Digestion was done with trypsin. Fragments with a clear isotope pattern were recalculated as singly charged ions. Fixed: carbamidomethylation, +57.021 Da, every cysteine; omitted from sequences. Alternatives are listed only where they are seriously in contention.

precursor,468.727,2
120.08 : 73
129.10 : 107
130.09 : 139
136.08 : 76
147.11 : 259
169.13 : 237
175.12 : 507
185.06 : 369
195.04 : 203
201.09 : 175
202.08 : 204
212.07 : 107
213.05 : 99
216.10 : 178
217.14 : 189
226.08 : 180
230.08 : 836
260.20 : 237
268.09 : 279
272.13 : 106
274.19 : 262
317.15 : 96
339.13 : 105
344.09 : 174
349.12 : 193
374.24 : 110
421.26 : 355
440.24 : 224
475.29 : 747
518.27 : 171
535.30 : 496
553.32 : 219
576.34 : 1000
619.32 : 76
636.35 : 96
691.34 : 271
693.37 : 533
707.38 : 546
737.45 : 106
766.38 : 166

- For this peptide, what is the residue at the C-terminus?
  Residue: lysine (K).

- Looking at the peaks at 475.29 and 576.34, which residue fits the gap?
  The gap is 101.05, which matches threonine (T), residue mass 101.05.

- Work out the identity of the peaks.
  129.10 -> y1-H2O; 130.09 -> y1-NH3; 147.11 -> y1; 202.08 -> a2; 212.07 -> b2-H2O; 213.05 -> b2-NH3; 216.10 -> internal TN; 230.08 -> b2; 260.20 -> y2; 317.15 -> internal TTN; 344.09 -> b3-NH3; 374.24 -> y3; 475.29 -> y4; 576.34 -> y5; 707.38 -> y6

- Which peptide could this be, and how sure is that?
  DNMTTNLK, 99%

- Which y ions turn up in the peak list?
  y1, y2, y3, y4, y5 and y6.

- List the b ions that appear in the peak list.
  b2.

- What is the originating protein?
  Uncharacterized protein LOC113498898 isoform X1 (LOC113498898, A0A7E5W2X2, Trichoplusia ni), residues 170 to 177.

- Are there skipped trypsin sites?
  Zero.